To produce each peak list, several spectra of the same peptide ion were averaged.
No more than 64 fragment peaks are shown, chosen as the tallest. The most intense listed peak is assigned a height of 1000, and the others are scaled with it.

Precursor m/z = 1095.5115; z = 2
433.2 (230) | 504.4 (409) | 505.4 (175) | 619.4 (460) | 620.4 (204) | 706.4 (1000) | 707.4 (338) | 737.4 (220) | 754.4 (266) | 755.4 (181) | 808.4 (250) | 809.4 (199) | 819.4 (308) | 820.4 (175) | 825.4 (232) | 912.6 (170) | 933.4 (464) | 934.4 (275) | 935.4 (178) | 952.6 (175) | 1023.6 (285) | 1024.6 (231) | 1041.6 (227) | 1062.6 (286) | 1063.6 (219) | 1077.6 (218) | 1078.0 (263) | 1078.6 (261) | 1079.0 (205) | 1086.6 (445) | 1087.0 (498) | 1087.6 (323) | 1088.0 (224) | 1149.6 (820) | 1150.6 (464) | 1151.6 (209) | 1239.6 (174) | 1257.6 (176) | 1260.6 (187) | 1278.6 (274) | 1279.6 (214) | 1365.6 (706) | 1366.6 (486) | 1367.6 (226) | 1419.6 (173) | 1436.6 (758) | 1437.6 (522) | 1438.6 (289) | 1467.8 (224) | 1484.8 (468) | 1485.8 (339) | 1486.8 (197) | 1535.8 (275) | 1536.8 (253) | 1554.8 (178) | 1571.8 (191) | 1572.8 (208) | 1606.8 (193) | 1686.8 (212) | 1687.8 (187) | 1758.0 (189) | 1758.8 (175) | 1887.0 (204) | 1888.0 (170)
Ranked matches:
#1 NDLQLAVASESENLSDAEER [very high, 99%]
Modified residues: none; Molecular formula: C88H144N26O39; Calculated mass: 2189.0084 Da; Intensity explained: 80%
Ions assigned: y3+ (433.2) | y4+ (504.4) | y4+ 13C (505.4) | y5+ (619.4) | y5+ 13C (620.4) | y6+ (706.4) | y6+ 13C (707.4) | b7-NH3+ (737.4) | b7+ (754.4) | b8-NH3+ (808.4) | y7+ (819.4) | y7+ 13C (820.4) | b8+ (825.4) | b9+ (912.6) | y8+ (933.4) | y8+ 13C (934.4) | b10-H2O+ (1023.6) | b10+ (1041.6) | y9+ (1062.6) | y9+ 13C (1063.6) | precursor-H2O++ (1087.0) | y10+ (1149.6) | y10+ 13C (1150.6) | b12-H2O+ (1239.6) | b12+ (1257.6) | y11-H2O+ (1260.6) | y11+ (1278.6) | y11+ 13C (1279.6) | y12+ (1365.6) | y12+ 13C (1366.6) | y13-NH3+ (1419.6) | y13+ (1436.6) | y13+ 13C (1437.6) | b14-NH3+ (1467.8) | b14+ (1484.8) | b14+ 13C (1485.8) | y14+ (1535.8) | y14+ 13C (1536.8) | b15-NH3+ (1554.8) | b15+ (1571.8) | b15+ 13C (1572.8) | y15+ (1606.8) | b16+ (1686.8) | b16+ 13C (1687.8) | b17+ (1758.0) | b17+ 13C (1758.8) | b18+ (1887.0) | b18+ 13C (1888.0)

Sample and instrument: The biological source of the sample is Danio rerio. Fragmentation = CID. Fragment masses are of low resolution, good to about 0.5 m/z.